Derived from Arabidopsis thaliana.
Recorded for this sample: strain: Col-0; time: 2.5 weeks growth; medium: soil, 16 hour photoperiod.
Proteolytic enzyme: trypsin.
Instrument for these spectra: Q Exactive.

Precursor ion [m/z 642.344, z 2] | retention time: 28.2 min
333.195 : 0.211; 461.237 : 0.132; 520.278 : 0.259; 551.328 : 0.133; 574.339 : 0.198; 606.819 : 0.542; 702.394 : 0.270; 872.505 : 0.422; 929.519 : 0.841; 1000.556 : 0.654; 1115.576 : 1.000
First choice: APDAGGLQLQGTR
Estimated probability: 0.99
PTMs: none | Chemical formula: C53H90N18O19 | Matched intensity: 89% | Cleavages seen: 8 of 12 | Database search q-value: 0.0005 | Residues the ladder does not order: G6-L7, L9-Q10, G11-R13
Explained peaks: 333.195 is y3 | 574.339 is y5 | 606.819 is y12^2+ | 702.394 is y6 | 872.505 is y8 | 929.519 is y9 | 1000.556 is y10 | 1115.576 is y11